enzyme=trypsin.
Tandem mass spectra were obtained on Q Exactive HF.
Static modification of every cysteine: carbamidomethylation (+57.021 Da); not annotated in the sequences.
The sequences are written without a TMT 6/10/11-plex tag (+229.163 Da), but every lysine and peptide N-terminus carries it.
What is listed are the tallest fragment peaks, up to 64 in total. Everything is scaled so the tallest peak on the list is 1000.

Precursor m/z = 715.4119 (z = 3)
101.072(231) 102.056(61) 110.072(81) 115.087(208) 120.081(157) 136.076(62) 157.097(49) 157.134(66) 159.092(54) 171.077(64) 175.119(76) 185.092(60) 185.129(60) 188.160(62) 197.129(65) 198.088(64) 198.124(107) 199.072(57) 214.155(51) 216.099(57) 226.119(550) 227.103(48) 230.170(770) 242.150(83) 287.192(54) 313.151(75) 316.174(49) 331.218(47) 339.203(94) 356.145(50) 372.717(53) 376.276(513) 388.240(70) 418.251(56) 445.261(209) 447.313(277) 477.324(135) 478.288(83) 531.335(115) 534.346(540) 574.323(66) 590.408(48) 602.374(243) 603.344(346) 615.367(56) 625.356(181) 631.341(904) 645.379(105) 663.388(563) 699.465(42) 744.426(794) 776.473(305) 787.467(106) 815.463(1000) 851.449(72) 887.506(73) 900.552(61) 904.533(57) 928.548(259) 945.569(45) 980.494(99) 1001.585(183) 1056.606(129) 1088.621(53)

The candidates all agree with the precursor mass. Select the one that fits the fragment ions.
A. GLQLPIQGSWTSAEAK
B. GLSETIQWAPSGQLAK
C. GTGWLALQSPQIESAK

(C)
Matched b and y fragment ions: 3 for A, 3 for B and 16 for C.

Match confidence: 99%
Fragment assignments: b6 815.463; b4 631.341; b5 744.426; cleaved tag 230.170; y4 663.388; internal PQ 226.119; y3 534.346; y1 376.276; a4 603.344; y5 776.473; y2 447.313; b7 928.548; Imm-Q 101.072; b3 445.261; y7 1001.585; b8 1056.606; internal PQ-CO 198.124; a6 787.467; y4-H2O 645.379; internal PQI 339.203; internal LQ 242.150; internal QSP 313.151; y6-NH3 887.506; b2 388.240; internal LA-CO 157.134; internal QS-H2O 198.088; Imm-E 102.056; a7 900.552; internal LA 185.129; internal SP 185.092; y6 904.533; internal QS 216.099; Imm-W 159.092; b1 287.192; y8 1088.621; internal LQ-CO 214.155; internal SP-CO 157.097